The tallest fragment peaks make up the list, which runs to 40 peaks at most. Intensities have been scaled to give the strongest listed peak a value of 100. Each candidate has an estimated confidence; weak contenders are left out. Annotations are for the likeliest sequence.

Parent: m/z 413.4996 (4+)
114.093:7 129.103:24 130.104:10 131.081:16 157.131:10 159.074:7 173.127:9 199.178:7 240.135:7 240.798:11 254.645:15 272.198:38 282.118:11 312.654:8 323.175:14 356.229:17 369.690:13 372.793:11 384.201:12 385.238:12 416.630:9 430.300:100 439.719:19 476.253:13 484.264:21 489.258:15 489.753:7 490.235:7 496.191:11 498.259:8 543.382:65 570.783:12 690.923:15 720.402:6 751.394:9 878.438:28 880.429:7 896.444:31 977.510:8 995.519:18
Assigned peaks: 430.30: y4; 543.38: y5; 272.20: y5(2+); 159.07: b2; 896.44: b9; 995.52: b10; 498.26: b10(2+); 129.10: y1-H2O; 878.44: b9-H2O; 439.72: b9-H2O(2+); 977.51: b10-H2O; 489.26: b10-H2O(2+); 131.08: a2; 282.12: int SGH
Candidate: SALSGHLETVILGLLK - very likely, 90%
Mods: none | Molecular formula: C75H131N19O22 | Theoretical neutral mass: 1649.9716 Da | Precursor error: -1.4 ppm | Matched intensity: 58% | Cleavages seen: 5 of 15 | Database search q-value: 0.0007 | Precursor neutral mass: 1649.969 Da

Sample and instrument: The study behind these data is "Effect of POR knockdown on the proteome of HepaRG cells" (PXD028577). Organism of origin: Homo sapiens. Recorded for this sample: strain: HepaRG; material: differentiated HepaRG cells. Digest: trypsin. Spectra were acquired on 6550 iFunnel Q-TOF LC/MS.